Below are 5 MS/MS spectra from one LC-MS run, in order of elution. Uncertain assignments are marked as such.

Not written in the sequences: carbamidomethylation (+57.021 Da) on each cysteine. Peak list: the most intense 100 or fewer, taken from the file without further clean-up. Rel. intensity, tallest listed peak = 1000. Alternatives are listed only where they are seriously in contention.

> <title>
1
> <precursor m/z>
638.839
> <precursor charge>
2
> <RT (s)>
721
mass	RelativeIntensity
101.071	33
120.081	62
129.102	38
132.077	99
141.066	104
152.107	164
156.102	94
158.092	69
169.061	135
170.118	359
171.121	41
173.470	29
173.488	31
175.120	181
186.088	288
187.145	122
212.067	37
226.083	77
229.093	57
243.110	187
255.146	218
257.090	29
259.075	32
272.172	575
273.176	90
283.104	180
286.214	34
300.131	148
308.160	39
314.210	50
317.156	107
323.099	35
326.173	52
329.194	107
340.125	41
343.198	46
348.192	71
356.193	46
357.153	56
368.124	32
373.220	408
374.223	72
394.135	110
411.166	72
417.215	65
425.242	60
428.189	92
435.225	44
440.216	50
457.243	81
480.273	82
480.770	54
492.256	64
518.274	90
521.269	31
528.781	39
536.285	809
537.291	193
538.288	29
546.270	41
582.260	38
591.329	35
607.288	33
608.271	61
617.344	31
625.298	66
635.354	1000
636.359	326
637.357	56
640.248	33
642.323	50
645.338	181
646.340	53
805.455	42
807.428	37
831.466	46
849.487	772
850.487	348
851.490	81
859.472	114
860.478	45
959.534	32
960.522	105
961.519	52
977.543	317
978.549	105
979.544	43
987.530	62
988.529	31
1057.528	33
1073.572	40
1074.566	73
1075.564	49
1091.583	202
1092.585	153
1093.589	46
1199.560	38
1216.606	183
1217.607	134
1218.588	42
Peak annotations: 101.071 is Q immonium; 158.092 is a2; 169.061 is b2-NH3; 175.120 is y1; 186.088 is b2; 229.093 is int(NN); 243.110 is int(NQ); 255.146 is y2-NH3; 272.172 is y2; 273.176 is y2 isotope; 283.104 is b3-NH3; 286.214 is int(K(+86.04)V-CO); 300.131 is b3; 314.210 is int(K(+86.04)V); 343.198 is int(QK(+86.04)); 356.193 is y3-NH3; 357.153 is int(NNQ); 373.220 is y3; 374.223 is y3 isotope; 411.166 is b4-NH3; 425.242 is y6²⁺; 428.189 is b4; 457.243 is int(NQK(+86.04)); 480.273 is y7-H2O²⁺; 518.274 is y4-H2O; 536.285 is y4; 537.291 is y4 isotope; 617.344 is y5-H2O; 625.298 is b5-NH3; 635.354 is y5; 636.359 is y5 isotope; 637.357 is y5 2nd isotope; 642.323 is b5; 849.487 is y6; 850.487 is y6 isotope; 851.490 is y6 2nd isotope; 959.534 is y7-H2O; 960.522 is y7-NH3; 961.519 is y7-NH3 isotope; 977.543 is y7; 978.549 is y7 isotope; 979.544 is y7 2nd isotope; 1073.572 is y8-H2O; 1074.566 is y8-NH3; 1075.564 is y8-NH3 isotope; 1091.583 is y8; 1092.585 is y8 isotope; 1093.589 is y8 2nd isotope
Best match: ANNQK(+86.04)VYTPR (very likely)
Elemental formula: C55H89N17O18
Matched intensity: 70%
Organism: Mus musculus

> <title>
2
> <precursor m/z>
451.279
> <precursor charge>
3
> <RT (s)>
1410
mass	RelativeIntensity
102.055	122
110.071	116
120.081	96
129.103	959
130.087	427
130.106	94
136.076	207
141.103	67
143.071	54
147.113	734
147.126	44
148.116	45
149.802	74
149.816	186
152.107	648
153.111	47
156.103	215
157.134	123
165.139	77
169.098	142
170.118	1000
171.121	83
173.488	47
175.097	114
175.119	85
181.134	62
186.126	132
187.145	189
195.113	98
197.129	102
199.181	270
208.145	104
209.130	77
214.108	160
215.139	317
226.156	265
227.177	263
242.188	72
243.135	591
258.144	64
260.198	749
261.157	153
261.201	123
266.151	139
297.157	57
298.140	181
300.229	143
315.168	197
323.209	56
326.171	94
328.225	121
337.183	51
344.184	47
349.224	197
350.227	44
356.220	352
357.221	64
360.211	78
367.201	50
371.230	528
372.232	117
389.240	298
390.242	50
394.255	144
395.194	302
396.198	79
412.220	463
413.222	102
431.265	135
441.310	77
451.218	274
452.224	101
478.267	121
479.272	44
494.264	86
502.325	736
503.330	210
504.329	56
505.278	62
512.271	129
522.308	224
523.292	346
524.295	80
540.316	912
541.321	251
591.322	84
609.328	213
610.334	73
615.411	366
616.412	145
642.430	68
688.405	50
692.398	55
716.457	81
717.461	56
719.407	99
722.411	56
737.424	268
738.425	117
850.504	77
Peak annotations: 102.055 is E immonium; 129.103 is y1-H2O; 130.087 is y1-NH3; 130.106 is y1-H2O isotope; 147.113 is y1; 148.116 is y1 isotope; 208.145 is b2-H2O; 209.130 is b2-NH3; 226.156 is b2; 242.188 is y2-H2O; 260.198 is y2; 261.201 is y2 isotope; 266.151 is int(PPA); 298.140 is int(PAE); 323.209 is b3; 356.220 is int(IIE); 357.221 is int(IIE) isotope; 360.211 is b6-H2O²⁺; 371.230 is y3-H2O; 372.232 is y3-H2O isotope; 389.240 is y3; 390.242 is y3 isotope; 395.194 is int(PPAE); 396.198 is int(PPAE) isotope; 441.310 is int(K(+86.04)II); 502.325 is y4; 503.330 is y4 isotope; 504.329 is y4 2nd isotope; 505.278 is b5-H2O; 512.271 is int(PAEK(+86.04)); 523.292 is b5; 524.295 is b5 isotope; 609.328 is int(PPAEK(+86.04)); 610.334 is int(PPAEK(+86.04)) isotope; 615.411 is y5; 616.412 is y5 isotope; 719.407 is b6-H2O; 722.411 is int(PPAEK(+86.04)I); 737.424 is b6; 738.425 is b6 isotope; 850.504 is b7
Best match: KPPAEK(+86.04)IIEIK (very likely)
Elemental formula: C63H110N14O18
Matched intensity: 48%

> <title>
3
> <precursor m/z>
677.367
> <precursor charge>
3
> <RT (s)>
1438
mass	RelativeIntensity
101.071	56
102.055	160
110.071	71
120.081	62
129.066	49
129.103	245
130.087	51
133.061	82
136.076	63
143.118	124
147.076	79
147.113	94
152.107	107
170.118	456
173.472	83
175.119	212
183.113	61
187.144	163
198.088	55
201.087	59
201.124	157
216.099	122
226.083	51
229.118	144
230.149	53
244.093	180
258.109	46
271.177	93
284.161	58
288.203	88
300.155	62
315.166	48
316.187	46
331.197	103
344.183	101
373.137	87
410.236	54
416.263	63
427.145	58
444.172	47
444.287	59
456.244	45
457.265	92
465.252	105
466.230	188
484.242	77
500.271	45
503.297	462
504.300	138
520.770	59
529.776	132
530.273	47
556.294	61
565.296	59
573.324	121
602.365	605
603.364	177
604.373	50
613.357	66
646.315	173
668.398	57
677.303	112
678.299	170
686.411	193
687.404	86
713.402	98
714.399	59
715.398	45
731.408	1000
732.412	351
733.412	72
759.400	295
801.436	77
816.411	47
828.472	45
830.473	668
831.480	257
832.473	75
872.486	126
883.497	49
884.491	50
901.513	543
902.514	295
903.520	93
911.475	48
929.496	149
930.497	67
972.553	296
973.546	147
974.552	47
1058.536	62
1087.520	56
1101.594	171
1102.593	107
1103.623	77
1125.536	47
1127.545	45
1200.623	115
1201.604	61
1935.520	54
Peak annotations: 101.071 is Q immonium; 102.055 is E immonium; 175.119 is y1; 198.088 is int(SQ-H2O); 201.087 is int(EA); 201.124 is int(ID-CO); 216.099 is int(SQ); 229.118 is int(ID); 230.149 is b2; 244.093 is int(DQ); 258.109 is int(QE); 271.177 is y2-NH3; 288.203 is y2; 300.155 is int(AVE); 315.166 is int(VSQ); 316.187 is int(K(+86.04)E-CO); 344.183 is int(K(+86.04)E); 373.137 is int(DQE); 416.263 is y3; 444.172 is int(DQEA); 444.287 is b3; 456.244 is b7-H2O²⁺; 457.265 is int(K(+86.04)EI); 465.252 is b7²⁺; 503.297 is y4; 504.300 is y4 isotope; 520.770 is b8-H2O²⁺; 529.776 is b8²⁺; 530.273 is b8²⁺ isotope; 556.294 is b4-NH3; 565.296 is b9²⁺; 573.324 is b4; 602.365 is y5; 603.364 is y5 isotope; 668.398 is b5-H2O; 686.411 is b5; 713.402 is y6-H2O; 714.399 is y6-H2O isotope; 715.398 is y6-H2O 2nd isotope; 731.408 is y6; 732.412 is y6 isotope; 733.412 is y6 2nd isotope; 801.436 is b6; 830.473 is y7; 831.480 is y7 isotope; 883.497 is y8-H2O; 884.491 is y8-NH3; 901.513 is y8; 902.514 is y8 isotope; 903.520 is y8 2nd isotope; 911.475 is b7-H2O; 929.496 is b7; 930.497 is b7 isotope; 972.553 is y9; 1058.536 is b8; 1101.594 is y10; 1102.593 is y10 isotope; 1200.623 is b10
Best match: TKK(+86.04)EIDQEAAVEVSQLR (toss-up); or TK(+86.04)KEIDQEAAVEVSQLR (long shot)
The doubt is over which residue is modified.
Organism: Mus musculus

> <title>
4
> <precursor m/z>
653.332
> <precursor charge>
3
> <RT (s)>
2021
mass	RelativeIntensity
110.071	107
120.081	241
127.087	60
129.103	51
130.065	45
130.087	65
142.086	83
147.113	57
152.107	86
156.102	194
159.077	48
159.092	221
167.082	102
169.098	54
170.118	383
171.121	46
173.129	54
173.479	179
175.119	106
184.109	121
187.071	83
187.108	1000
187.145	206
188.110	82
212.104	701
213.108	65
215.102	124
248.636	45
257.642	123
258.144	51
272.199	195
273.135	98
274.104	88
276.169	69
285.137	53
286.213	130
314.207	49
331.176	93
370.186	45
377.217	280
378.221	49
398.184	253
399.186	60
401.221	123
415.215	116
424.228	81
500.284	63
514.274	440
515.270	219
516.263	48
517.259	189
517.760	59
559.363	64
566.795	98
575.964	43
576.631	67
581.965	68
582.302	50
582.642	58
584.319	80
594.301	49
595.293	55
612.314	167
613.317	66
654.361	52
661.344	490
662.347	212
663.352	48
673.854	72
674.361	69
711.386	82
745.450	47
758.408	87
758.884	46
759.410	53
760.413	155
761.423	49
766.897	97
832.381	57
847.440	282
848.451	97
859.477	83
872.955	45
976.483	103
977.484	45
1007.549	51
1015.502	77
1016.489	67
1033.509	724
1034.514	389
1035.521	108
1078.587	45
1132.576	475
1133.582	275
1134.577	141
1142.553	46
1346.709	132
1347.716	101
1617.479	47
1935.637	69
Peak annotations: 110.071 is H immonium; 120.081 is F immonium; 159.077 is int(GE-CO); 159.092 is W immonium; 175.119 is y1; 184.109 is int(PN-CO); 187.071 is int(GE); 187.108 is a2; 188.110 is a2 isotope; 212.104 is int(PN); 213.108 is int(PN) isotope; 215.102 is b2; 248.636 is y4-H2O²⁺; 257.642 is y4²⁺; 258.144 is y4²⁺ isotope; 274.104 is int(GES); 276.169 is y2; 285.137 is int(FH); 286.213 is int(K(+86.04)V-CO); 314.207 is int(K(+86.04)V); 331.176 is y5²⁺; 377.217 is y3; 378.221 is y3 isotope; 398.184 is int(PNW); 399.186 is int(PNW) isotope; 401.221 is int(WK(+86.04)); 415.215 is y7-H2O²⁺; 424.228 is y7²⁺; 514.274 is y4; 517.259 is y9²⁺; 517.760 is y9²⁺ isotope; 566.795 is y10²⁺; 581.965 is y14³⁺; 582.302 is y14³⁺ isotope; 582.642 is y14³⁺ 2nd isotope; 612.314 is int(PNWK(+86.04)); 613.317 is int(PNWK(+86.04)) isotope; 661.344 is y5; 662.347 is y5 isotope; 663.352 is y5 2nd isotope; 673.854 is y11²⁺; 674.361 is y11²⁺ isotope; 711.386 is int(PNWK(+86.04)V); 760.413 is y6; 766.897 is y12²⁺; 847.440 is y7; 848.451 is y7 isotope; 976.483 is y8; 977.484 is y8 isotope; 1015.502 is y9-H2O; 1016.489 is y9-NH3; 1033.509 is y9; 1034.514 is y9 isotope; 1035.521 is y9 2nd isotope; 1132.576 is y10; 1133.582 is y10 isotope; 1134.577 is y10 2nd isotope; 1346.709 is y11; 1347.716 is y11 isotope
Best match: DVPNWK(+86.04)VGESVFHTTR (very likely)
Elemental formula: C88H132N24O27
Matched intensity: 74%
Organism: Mus musculus

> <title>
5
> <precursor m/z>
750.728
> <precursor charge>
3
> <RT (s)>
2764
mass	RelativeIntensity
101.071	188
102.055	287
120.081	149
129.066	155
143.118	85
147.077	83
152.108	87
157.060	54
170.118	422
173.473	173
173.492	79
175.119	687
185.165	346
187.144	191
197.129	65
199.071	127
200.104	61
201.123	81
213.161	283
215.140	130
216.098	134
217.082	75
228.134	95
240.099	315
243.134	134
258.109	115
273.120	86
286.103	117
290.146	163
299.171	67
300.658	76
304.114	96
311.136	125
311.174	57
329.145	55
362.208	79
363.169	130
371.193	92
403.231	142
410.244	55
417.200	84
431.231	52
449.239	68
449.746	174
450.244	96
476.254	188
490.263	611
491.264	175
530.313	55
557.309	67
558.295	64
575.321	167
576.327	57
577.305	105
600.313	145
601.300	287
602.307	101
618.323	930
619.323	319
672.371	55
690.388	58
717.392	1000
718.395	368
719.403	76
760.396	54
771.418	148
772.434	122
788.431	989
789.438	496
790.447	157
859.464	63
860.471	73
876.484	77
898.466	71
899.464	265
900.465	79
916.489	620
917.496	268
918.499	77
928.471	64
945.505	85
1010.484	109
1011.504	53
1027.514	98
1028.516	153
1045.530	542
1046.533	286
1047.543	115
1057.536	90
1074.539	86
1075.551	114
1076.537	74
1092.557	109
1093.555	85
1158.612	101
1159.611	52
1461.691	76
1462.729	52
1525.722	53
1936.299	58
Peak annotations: 101.071 is Q immonium; 102.055 is E immonium; 120.081 is F immonium; 175.119 is y1; 185.165 is a2; 187.144 is int(LT-CO); 197.129 is int(LT-H2O); 199.071 is int(SE-H2O); 200.104 is int(QA); 201.123 is int(SL); 213.161 is b2; 215.140 is int(LT); 216.098 is int(TN); 217.082 is int(SE); 228.134 is int(VQ); 240.099 is int(EQ-H2O); 243.134 is int(EI); 258.109 is int(EQ); 273.120 is y2-NH3; 286.103 is int(SSE-H2O); 290.146 is y2; 299.171 is int(QAV); 300.658 is y5-H2O²⁺; 304.114 is int(SSE); 311.136 is int(EQA-H2O); 329.145 is int(EQA); 362.208 is int(FK(+86.04)); 363.169 is int(TNF); 371.193 is int(IEQ); 403.231 is y3; 410.244 is b4-H2O; 417.200 is int(SSEI); 431.231 is int(FK(+86.04)S-H2O); 449.239 is int(FK(+86.04)S); 449.746 is y8-H2O²⁺; 450.244 is y8-H2O²⁺ isotope; 476.254 is int(NFK(+86.04)); 490.263 is y4; 491.264 is y4 isotope; 557.309 is b5-H2O; 558.295 is b5-NH3; 575.321 is b5; 576.327 is b5 isotope; 600.313 is y5-H2O; 601.300 is y5-NH3; 602.307 is y5-NH3 isotope; 618.323 is y5; 619.323 is y5 isotope; 717.392 is y6; 718.395 is y6 isotope; 719.403 is y6 2nd isotope; 772.434 is b6-NH3; 788.431 is y7; 789.438 is y7 isotope; 790.447 is y7 2nd isotope; 859.464 is b7-NH3; 876.484 is b7; 899.464 is y8-NH3; 900.465 is y8-NH3 isotope; 916.489 is y8; 917.496 is y8 isotope; 918.499 is y8 2nd isotope; 945.505 is b8-H2O; 1027.514 is y9-H2O; 1045.530 is y9; 1046.533 is y9 isotope; 1047.543 is y9 2nd isotope; 1074.539 is b9-H2O; 1075.551 is b9-H2O isotope; 1092.557 is b9; 1093.555 is b9 isotope; 1158.612 is y10; 1159.611 is y10 isotope
Best match: VLTNFK(+86.04)SSEIEQAVQSLDR (very likely)
Elemental formula: C97H160N26O35
Matched intensity: 85%
Organism: Mus musculus

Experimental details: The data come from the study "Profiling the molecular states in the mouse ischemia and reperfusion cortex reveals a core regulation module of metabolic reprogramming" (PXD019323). The sample is from Mus musculus. Brain tissue lysed in 8 M urea, reduced, alkylated, trypsin digested; lactylpeptides enriched with pan anti-lactyllysine antibody beads; nanoLC (EASY-nLC 1000, 15 cm C18) on Q Exactive Plus, DDA top 12. The protease here was trypsin. Peptides were fragmented with HCD and the spectra were recorded on Q Exactive Plus.